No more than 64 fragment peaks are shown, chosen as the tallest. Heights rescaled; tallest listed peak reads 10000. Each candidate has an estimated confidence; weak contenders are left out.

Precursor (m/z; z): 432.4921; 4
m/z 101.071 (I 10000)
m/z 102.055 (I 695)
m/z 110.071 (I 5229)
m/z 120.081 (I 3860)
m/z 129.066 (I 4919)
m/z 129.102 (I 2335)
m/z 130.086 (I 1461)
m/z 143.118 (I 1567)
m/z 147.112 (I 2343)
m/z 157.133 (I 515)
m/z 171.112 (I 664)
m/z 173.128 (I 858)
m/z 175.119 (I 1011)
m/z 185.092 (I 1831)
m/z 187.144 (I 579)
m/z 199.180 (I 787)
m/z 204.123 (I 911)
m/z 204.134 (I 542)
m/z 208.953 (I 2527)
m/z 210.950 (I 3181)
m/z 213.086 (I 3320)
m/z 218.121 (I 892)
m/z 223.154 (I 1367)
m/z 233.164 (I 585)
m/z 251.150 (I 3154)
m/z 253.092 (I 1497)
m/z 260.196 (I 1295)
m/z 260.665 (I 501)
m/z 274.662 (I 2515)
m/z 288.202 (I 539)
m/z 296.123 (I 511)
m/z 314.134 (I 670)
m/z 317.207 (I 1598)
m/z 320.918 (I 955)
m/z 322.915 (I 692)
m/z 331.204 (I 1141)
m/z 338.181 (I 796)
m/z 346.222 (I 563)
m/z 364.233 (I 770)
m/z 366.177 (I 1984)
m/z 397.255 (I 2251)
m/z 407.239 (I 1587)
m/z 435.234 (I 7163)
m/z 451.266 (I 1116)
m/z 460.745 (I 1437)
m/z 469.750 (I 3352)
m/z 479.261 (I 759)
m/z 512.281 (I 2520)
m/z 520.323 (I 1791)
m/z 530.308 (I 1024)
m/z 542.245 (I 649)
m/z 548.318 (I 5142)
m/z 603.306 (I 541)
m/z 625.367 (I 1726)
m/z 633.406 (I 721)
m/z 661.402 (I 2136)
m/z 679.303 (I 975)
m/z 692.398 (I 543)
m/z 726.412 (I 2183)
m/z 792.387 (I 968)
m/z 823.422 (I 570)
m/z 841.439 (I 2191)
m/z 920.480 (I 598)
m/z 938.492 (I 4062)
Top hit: GAPSIHLLPDTLDHLK (0.99)
Modifications: none
Source protein: Collagen alpha-1(XXV) chain (COL25A1, Q9BXS0)
Protein positions: 71-86
Order not fixed by the main ion series: G1-A2, P3-L8
Annotation:
ion	m/z
a2	101.071
immonium H	110.071
b2	129.066
y1-H2O	129.102
y1-NH3	130.086
y1	147.112
y2	260.196
int PDT-H2O	296.123
int PDT	314.134
int SIH	338.181
int IHL	364.233
int LDH	366.177
y3	397.255
int PSIH	435.234
int SIHL	451.266
y8-H2O²⁺	460.745
y8²⁺	469.750
int LDHL	479.261
y4	512.281
int PDTLD	542.245
int PSIHL	548.318
y5	625.367
int PSIHLL	661.402
int PDTLDH	679.303
y6	726.412
y7-H2O	823.422
y7	841.439
y8-H2O	920.480
y8	938.492

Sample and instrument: Origin (species): Homo sapiens. Experimental condition: method: strong cation exchange fractionation; extract: strong cation exchange peptide fraction; fraction: SCX fraction X. Proteolytic enzyme: trypsin. Fragmentation type: HCD.